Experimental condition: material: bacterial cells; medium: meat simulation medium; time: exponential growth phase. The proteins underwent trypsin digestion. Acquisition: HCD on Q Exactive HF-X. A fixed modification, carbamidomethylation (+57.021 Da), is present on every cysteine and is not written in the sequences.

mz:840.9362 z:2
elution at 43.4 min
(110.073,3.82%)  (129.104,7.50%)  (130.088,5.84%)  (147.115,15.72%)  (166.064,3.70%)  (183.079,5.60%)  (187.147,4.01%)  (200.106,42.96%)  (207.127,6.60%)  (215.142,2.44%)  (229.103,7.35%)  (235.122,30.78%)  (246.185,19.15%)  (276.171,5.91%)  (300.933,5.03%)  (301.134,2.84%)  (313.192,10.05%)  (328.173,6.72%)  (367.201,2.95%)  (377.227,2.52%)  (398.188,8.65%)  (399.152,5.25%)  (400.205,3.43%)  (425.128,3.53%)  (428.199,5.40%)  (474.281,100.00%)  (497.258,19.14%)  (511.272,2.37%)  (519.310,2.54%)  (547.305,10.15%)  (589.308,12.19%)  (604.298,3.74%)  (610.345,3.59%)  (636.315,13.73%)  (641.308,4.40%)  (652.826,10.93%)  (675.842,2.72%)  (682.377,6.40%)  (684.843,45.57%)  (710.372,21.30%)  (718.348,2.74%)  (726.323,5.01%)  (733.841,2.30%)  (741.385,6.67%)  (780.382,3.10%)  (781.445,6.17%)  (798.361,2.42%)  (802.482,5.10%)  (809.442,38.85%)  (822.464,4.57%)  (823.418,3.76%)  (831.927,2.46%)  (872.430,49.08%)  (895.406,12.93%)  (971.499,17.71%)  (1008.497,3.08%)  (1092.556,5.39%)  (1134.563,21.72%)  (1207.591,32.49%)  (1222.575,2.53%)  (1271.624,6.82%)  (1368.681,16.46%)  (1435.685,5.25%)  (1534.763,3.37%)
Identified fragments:
mz,ion
474.281,y4
872.430,y8
684.843,y12 2+
200.106,b2
809.442,b7
1207.591,b11
235.122,int PH
1134.563,y10
710.372,b6
246.185,y2
497.258,int PHYV
971.499,y9
1368.681,y12
147.115,y1
636.315,y11 2+
589.308,y5
652.826,b12 2+
547.305,b5
313.192,b3
398.188,int PHY
129.104,y1-H2O
229.103,int PM
1271.624,y11
328.173,int PMV
741.385,y13 2+
207.127,int PH-CO
682.377,a6
781.445,a7
130.088,y1-NH3
183.079,b2-NH3
1092.556,b10
1435.685,b13
110.073,imm H
604.298,b11 2+
400.205,int HYV
1534.763,b14
301.134,int HY
718.348,b13 2+
675.842,y12-H2O 2+
519.310,a5
377.227,y3
831.927,prec-H2O 2+
511.272,int LPHY
Rank 1: AQLPHYVPADDPMVK
Posterior probability: 99%
Also possible: nothing close
Mods: none
Formula: C76H117N19O22S
Monoisotopic mass: 1679.8341 Da
Precursor error: +14.1 ppm
Intensity explained: 88%
Bond coverage: 11 of 14
Source protein: Dipeptidase PepV (pepV, A0AAW9K5N3)